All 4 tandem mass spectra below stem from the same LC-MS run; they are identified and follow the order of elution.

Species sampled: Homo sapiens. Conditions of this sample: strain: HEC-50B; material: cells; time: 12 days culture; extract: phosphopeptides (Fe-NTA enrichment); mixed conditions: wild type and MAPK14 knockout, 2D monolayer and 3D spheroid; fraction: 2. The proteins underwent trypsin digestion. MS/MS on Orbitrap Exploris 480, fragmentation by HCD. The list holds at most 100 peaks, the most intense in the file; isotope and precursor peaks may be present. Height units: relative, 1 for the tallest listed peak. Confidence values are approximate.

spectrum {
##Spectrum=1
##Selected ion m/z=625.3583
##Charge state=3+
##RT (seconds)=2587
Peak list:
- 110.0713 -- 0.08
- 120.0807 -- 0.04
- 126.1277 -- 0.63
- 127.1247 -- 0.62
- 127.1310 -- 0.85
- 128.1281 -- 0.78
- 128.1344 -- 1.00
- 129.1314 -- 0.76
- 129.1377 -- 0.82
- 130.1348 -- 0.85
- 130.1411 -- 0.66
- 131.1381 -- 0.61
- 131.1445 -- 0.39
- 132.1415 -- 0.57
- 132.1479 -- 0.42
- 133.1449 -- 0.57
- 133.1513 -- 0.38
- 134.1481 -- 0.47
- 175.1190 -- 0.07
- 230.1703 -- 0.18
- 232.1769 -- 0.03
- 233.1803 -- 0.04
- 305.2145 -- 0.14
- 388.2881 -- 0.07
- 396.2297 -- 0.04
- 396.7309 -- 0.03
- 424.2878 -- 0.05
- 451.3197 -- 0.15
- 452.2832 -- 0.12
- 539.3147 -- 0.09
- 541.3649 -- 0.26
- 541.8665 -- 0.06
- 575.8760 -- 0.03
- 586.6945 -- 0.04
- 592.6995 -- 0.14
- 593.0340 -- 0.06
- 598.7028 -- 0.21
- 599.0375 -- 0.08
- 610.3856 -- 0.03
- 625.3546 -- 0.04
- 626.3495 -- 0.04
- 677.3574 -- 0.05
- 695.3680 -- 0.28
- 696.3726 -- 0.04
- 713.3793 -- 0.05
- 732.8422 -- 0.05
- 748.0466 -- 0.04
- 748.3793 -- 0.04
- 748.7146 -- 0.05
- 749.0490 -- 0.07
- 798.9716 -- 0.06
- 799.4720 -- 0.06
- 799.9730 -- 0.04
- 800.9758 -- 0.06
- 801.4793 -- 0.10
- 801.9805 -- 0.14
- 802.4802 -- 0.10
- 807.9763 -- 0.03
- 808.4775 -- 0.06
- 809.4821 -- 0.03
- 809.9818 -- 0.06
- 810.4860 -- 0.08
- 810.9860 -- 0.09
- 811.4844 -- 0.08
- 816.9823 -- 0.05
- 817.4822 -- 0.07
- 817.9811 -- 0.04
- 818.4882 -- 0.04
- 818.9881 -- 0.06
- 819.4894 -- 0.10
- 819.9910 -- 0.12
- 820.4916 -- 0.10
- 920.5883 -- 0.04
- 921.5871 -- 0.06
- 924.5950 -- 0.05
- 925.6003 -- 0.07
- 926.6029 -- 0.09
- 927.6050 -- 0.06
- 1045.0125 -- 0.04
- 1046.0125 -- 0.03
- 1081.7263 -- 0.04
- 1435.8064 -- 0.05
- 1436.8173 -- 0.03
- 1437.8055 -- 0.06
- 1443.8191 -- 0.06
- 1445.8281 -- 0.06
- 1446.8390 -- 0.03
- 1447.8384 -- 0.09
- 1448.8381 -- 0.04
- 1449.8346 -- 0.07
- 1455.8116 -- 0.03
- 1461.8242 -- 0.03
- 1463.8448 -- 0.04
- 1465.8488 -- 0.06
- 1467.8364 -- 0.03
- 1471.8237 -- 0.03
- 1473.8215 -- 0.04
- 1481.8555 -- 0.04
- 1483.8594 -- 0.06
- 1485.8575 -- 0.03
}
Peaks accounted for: 120.0807 F immonium; 126.1277 tag reporter; 127.1247 tag reporter; 127.1310 tag reporter; 128.1281 tag reporter; 128.1344 tag reporter; 129.1314 tag reporter; 129.1377 tag reporter; 130.1348 tag reporter; 130.1411 tag reporter; 131.1381 tag reporter; 131.1445 tag reporter; 132.1415 tag reporter; 132.1479 tag reporter; 133.1449 tag reporter; 133.1513 tag reporter; 134.1481 tag reporter; 305.2145 cleaved tag; 424.2878 a1; 451.3197 y1; 452.2832 b1; 539.3147 b2; 541.3649 y4(2+); 541.8665 y4(2+)+i; 575.8760 y5-H3PO4(2+); 592.6995 p-H3PO4(3+); 593.0340 p-H3PO4(3+)+i; 625.3546 p(3+); 695.3680 b4-H3PO4; 696.3726 b4-H3PO4+i; 1081.7263 y4
Leading candidate: (tmtpro)-FSSS(ph)PTK(tmtpro)K(tmtpro)
Match confidence: fairly confident
Species: Homo sapiens | Peptide ends: one end was not made by the enzyme

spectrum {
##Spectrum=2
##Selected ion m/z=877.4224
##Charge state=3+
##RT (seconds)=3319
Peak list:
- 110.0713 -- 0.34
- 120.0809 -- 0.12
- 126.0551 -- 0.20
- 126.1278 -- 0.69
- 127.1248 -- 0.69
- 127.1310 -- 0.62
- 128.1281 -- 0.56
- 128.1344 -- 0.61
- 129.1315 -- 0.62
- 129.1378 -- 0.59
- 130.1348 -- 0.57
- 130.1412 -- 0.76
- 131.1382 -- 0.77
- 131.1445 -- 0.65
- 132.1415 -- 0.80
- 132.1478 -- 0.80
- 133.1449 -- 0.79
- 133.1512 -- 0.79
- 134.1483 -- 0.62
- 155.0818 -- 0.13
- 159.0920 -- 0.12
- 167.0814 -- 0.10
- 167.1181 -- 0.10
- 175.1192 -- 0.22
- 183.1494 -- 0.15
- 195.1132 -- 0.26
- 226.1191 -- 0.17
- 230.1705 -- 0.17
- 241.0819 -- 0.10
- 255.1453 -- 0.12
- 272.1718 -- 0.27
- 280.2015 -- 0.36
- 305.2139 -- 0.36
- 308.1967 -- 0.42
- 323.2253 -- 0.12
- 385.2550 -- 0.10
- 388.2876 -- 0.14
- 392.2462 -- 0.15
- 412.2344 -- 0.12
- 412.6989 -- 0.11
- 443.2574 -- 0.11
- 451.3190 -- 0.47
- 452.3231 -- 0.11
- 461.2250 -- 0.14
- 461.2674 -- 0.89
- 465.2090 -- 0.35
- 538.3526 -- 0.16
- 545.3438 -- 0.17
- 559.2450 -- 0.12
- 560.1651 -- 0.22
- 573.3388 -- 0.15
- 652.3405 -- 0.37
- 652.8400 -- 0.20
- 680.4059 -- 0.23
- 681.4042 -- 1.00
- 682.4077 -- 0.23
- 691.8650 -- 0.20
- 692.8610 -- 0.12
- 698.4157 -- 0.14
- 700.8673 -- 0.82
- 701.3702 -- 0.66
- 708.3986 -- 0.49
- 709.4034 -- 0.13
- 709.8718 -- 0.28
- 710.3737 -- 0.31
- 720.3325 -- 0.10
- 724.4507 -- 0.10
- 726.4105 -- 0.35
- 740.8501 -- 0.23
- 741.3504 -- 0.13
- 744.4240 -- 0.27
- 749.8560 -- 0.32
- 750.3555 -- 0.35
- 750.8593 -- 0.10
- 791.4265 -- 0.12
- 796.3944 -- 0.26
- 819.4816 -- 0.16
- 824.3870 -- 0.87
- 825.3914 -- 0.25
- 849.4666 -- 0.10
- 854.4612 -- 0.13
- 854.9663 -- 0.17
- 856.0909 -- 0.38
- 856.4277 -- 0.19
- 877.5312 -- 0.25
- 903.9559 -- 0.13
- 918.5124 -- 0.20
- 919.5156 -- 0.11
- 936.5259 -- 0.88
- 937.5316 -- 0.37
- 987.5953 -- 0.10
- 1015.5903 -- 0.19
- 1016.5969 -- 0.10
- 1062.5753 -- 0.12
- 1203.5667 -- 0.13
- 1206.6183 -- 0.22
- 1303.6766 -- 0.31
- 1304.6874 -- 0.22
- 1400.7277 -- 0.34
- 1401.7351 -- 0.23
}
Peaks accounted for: 126.1278 tag reporter; 127.1248 tag reporter; 127.1310 tag reporter; 128.1281 tag reporter; 128.1344 tag reporter; 129.1315 tag reporter; 129.1378 tag reporter; 130.1348 tag reporter; 130.1412 tag reporter; 131.1382 tag reporter; 131.1445 tag reporter; 132.1415 tag reporter; 132.1478 tag reporter; 133.1449 tag reporter; 133.1512 tag reporter; 134.1483 tag reporter; 155.0818 internal-PG; 167.1181 internal-PP-CO; 175.1192 y1; 195.1132 internal-PP; 226.1191 internal-PQ; 255.1453 y2-NH3; 272.1718 y2; 305.2139 cleaved tag; 308.1967 internal-PPL; 385.2550 y3; 392.2462 b1; 461.2674 b2-H3PO4; 559.2450 b2; 573.3388 internal-PPAPPL; 652.3405 y14-H3PO4(2+); 652.8400 y14-H3PO4(2+)+i; 681.4042 y6; 682.4077 y6+i; 700.8673 y15-H3PO4(2+); 701.3702 y15-H3PO4(2+)+i; 726.4105 b5-H3PO4; 740.8501 y15-H2O(2+); 741.3504 y15-H2O(2+)+i; 749.8560 y15(2+); 750.3555 y15(2+)+i; 750.8593 y15(2+)+2i; 796.3944 a5; 824.3870 b5; 825.3914 b5+i; 854.4612 y18-H3PO4(2+); 854.9663 y18-H3PO4(2+)+i; 918.5124 y9-H2O; 919.5156 y9-H2O+i; 936.5259 y9; 937.5316 y9+i; 1062.5753 y11-H3PO4; 1206.6183 y13-H3PO4; 1303.6766 y14-H3PO4; 1304.6874 y14-H3PO4+i; 1400.7277 y15-H3PO4; 1401.7351 y15-H3PO4+i
Leading candidate: (tmtpro)-SS(ph)PPAPPLPPGSGS(ph)PGTPQALPR picked at isotope +1
Match confidence: fairly confident
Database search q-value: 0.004 | Species: Homo sapiens

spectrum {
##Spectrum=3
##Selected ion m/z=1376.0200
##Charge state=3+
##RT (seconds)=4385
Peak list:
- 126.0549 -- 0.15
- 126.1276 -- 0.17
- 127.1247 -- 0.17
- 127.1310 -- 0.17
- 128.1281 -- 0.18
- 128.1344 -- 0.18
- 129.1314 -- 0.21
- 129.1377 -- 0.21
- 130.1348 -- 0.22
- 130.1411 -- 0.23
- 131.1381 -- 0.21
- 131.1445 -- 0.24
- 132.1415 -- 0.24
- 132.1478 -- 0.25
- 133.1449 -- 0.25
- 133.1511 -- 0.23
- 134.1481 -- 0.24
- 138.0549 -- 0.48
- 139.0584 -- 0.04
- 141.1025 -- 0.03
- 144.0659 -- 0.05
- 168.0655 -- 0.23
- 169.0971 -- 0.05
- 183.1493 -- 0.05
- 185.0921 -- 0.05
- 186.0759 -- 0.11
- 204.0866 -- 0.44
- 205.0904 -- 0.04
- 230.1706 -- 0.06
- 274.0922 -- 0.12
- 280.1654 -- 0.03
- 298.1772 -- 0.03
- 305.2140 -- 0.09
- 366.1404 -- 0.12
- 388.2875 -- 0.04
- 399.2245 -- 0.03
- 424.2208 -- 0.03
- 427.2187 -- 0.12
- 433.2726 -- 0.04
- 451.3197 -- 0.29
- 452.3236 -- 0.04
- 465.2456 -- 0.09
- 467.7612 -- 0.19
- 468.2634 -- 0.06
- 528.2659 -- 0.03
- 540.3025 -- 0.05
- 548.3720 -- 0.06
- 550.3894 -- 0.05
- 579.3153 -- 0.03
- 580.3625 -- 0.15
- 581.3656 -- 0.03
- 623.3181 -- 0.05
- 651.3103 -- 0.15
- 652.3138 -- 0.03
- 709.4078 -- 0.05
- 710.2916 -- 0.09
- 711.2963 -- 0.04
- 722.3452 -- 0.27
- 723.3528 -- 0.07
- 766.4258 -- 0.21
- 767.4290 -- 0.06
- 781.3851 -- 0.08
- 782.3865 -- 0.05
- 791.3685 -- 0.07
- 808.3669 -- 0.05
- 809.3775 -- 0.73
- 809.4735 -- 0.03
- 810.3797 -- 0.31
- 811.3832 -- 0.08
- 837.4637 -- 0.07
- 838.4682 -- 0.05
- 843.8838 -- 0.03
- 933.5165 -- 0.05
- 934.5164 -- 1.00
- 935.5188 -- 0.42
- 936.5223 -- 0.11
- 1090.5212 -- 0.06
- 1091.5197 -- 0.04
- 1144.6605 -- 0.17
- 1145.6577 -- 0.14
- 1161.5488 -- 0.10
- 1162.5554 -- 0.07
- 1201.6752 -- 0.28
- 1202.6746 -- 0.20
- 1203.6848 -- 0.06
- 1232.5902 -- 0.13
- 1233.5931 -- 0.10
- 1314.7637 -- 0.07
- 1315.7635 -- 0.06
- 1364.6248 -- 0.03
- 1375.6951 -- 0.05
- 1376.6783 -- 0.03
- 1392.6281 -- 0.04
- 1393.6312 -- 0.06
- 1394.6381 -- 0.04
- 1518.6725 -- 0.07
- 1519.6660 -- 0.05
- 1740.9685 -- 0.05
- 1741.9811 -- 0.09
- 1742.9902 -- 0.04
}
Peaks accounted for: 126.1276 tag reporter; 127.1247 tag reporter; 127.1310 tag reporter; 128.1281 tag reporter; 128.1344 tag reporter; 129.1314 tag reporter; 129.1377 tag reporter; 130.1348 tag reporter; 130.1411 tag reporter; 131.1381 tag reporter; 131.1445 tag reporter; 132.1415 tag reporter; 132.1478 tag reporter; 133.1449 tag reporter; 133.1511 tag reporter; 134.1481 tag reporter; 141.1025 internal-PA-CO; 169.0971 internal-PA; 185.0921 internal-SP; 280.1654 internal-PSL-H2O; 298.1772 internal-PSL; 305.2140 cleaved tag; 399.2245 internal-TPSL; 424.2208 internal-PPSAA; 427.2187 internal-PSLE; 451.3197 y1; 452.3236 y1+i; 465.2456 b1; 467.7612 y6(2+); 468.2634 y6(2+)+i; 540.3025 internal-PSLEL; 580.3625 y2; 581.3656 y2+i; 623.3181 a3; 651.3103 b3; 652.3138 b3+i; 709.4078 y3; 722.3452 b4; 723.3528 b4+i; 766.4258 y4; 767.4290 y4+i; 781.3851 a5; 782.3865 a5+i; 791.3685 b5-H2O; 809.3775 b5; 810.3797 b5+i; 811.3832 b5+2i; 837.4637 y5; 838.4682 y5+i; 934.5164 y6; 935.5188 y6+i; 936.5223 y6+2i; 1090.5212 b8; 1091.5197 b8+i; 1144.6605 y8; 1145.6577 y8+i; 1161.5488 b9; 1162.5554 b9+i; 1201.6752 y9; 1202.6746 y9+i; 1203.6848 y9+2i; 1232.5902 b10; 1233.5931 b10+i; 1314.7637 y10; 1315.7635 y10+i; 1364.6248 a11; 1392.6281 b11; 1393.6312 b11+i; 1394.6381 b11+2i; 1518.6725 b13-H3PO4; 1519.6660 b13-H3PO4+i; 1740.9685 y14; 1741.9811 y14+i; 1742.9902 y14+2i
Leading candidate: (tmtpro)-C(cam)GEASPPSAAC(cam)GS(ph)PASQLVATPSLELGPIPAGEEK(tmtpro) picked at isotope +2
Match confidence: confident
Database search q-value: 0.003 | Species: Homo sapiens

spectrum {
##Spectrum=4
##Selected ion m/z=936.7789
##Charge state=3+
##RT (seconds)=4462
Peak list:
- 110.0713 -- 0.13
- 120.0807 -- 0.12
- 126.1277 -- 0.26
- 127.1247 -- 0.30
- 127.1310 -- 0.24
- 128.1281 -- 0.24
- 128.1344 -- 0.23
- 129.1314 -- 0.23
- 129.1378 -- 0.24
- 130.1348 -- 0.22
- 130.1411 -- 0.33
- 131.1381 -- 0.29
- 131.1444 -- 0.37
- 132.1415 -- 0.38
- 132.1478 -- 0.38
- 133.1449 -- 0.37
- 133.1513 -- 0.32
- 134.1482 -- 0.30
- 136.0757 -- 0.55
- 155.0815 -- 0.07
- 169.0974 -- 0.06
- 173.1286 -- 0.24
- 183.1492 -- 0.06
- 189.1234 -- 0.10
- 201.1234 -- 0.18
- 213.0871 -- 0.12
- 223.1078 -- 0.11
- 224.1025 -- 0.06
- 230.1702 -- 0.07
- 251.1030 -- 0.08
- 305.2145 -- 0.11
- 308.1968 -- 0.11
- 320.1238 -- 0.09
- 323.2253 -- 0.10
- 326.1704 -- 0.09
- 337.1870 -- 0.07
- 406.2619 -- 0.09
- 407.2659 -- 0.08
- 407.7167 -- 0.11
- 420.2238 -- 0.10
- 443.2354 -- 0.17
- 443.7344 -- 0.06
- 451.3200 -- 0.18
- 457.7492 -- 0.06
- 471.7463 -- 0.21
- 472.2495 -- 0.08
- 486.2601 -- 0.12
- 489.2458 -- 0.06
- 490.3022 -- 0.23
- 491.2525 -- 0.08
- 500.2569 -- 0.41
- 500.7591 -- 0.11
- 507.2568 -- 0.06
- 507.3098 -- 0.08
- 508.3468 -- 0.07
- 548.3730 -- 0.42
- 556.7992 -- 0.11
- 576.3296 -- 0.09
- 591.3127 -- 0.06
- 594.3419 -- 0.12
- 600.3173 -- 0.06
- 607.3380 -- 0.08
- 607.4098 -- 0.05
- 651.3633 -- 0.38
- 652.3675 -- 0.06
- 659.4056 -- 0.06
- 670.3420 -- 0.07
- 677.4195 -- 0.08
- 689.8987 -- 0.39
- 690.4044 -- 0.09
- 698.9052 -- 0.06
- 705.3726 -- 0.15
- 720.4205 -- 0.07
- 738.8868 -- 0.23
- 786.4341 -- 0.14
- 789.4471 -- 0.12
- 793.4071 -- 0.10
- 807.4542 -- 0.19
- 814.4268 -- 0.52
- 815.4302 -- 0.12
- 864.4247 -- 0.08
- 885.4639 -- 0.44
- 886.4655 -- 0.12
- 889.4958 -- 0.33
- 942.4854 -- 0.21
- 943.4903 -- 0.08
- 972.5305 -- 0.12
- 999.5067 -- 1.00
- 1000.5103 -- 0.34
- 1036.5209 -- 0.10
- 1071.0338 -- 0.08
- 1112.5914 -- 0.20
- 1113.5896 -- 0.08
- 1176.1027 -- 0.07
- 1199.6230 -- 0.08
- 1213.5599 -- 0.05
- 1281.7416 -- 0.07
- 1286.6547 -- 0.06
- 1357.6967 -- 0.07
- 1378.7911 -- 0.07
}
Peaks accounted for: 126.1277 tag reporter; 127.1247 tag reporter; 127.1310 tag reporter; 128.1281 tag reporter; 128.1344 tag reporter; 129.1314 tag reporter; 129.1378 tag reporter; 130.1348 tag reporter; 130.1411 tag reporter; 131.1381 tag reporter; 131.1444 tag reporter; 132.1415 tag reporter; 132.1478 tag reporter; 133.1449 tag reporter; 133.1513 tag reporter; 134.1482 tag reporter; 136.0757 Y immonium; 189.1234 y2; 305.2145 cleaved tag; 406.2619 b1; 507.3098 b2; 576.3296 b3-H2O; 594.3419 b3; 651.3633 b4; 652.3675 b4+i; 786.4341 a5; 793.4071 y8; 814.4268 b5; 815.4302 b5+i; 885.4639 b6; 886.4655 b6+i; 942.4854 b7; 943.4903 b7+i; 999.5067 b8; 1000.5103 b8+i; 1112.5914 b9; 1113.5896 b9+i; 1199.6230 b10; 1213.5599 y12-H2O; 1286.6547 b11; 1357.6967 b12
Leading candidate: (tmtpro)-TTSGYAGGLSSAYGGLTS(ph)PGLSYSLG
Match confidence: fairly confident
Alternative assignments: (tmtpro)-TTSGYAGGLSSAYGGLT(ph)SPGLSYSLG (doubtful)
Positional isomers that this scan does not fully resolve.
Species: Homo sapiens | Peptide ends: one end was not made by the enzyme